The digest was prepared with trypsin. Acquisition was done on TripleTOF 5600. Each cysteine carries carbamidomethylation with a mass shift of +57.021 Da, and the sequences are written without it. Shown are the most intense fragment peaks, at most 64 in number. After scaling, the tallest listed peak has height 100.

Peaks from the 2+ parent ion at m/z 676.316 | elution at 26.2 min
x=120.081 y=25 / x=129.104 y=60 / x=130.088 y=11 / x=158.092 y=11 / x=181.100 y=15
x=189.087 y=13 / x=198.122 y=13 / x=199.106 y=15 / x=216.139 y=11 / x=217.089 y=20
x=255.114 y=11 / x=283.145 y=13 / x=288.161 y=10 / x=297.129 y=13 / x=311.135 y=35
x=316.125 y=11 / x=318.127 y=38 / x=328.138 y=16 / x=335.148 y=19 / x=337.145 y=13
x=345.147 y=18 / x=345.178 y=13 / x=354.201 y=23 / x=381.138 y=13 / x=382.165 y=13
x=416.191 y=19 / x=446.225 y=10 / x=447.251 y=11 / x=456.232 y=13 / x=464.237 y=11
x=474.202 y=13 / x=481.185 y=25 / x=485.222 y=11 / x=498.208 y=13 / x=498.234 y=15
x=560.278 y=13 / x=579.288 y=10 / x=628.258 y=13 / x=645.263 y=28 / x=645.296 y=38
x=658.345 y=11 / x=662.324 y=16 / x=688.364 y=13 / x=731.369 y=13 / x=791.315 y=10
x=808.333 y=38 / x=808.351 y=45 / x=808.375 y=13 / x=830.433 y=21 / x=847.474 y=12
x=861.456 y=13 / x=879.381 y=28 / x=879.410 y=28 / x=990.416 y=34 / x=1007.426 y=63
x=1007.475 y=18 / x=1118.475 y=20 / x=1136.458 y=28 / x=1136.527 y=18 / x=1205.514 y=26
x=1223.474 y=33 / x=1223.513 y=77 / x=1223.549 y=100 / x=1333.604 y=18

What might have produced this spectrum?
KSEQAYFYCR
Probability correct: 0.99

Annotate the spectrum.
y9 = 1223.513 | y7 = 1007.426 | y5 = 808.351 | y2-NH3 = 318.127 | y7-NH3 = 990.416 | y6 = 879.381 | y9-H2O = 1205.514 | imm. F = 120.081 | y3-NH3 = 481.185 | y8-H2O = 1118.475 | y2 = 335.148 | b2-NH3 = 199.106 | y3 = 498.208 | y4-NH3 = 628.258 | b2-H2O = 198.122 | b3 = 345.178 | int. YFY = 474.202 | y1-NH3 = 158.092 | y5-NH3 = 791.315

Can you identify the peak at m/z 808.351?
m/z: 808.351 | Ion: y5 | Description: the last 5 residues (YFYCR), charge 1+

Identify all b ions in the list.
b3.